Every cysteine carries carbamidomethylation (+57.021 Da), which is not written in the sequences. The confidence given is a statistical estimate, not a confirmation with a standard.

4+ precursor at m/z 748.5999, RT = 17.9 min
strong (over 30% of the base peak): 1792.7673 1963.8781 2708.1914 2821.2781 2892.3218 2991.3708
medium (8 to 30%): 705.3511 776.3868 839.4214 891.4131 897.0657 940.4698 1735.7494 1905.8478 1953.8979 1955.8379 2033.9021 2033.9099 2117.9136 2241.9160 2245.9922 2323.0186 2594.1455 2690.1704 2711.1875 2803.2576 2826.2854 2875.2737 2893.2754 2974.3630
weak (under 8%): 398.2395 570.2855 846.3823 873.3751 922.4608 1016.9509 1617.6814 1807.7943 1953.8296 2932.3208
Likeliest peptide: VALNGDVTSTAGIGTVTTEQFDASNAQTGK and a calcium ion in place of two protons (+37.947 Da), position not fixed by the fragments (confidence 0.40)
Marked peaks: 398.24 is b4; 570.29 is b6; 705.35 is y7; 776.39 is y8; 839.42 is b9-H2O; 891.41 is y9; 940.47 is b10-H2O; 1617.68 is y15-NH3; 1735.75 is y16; 1792.77 is y17; 1905.85 is y18; 1953.90 is b20; 2033.91 is y20; 2117.91 is y21-NH3; 2323.02 is y23; 2594.15 is y26; 2690.17 is y27-H2O; 2708.19 is y27; 2803.26 is y28-H2O; 2821.28 is y28; 2875.27 is y29-NH3; 2892.32 is y29; 2991.37 is precursor

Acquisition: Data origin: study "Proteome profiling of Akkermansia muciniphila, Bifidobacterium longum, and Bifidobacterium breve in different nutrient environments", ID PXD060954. Sample from Akkermansia muciniphila ATCC BAA-835. Sample conditions: strain: ATCC BAA-835; treatment: monoculture; medium: BHI base medium; material: cell pellet; time: 24 h. The protein sample was treated with trypsin for digestion. Note that the instrument was timsTOF Pro.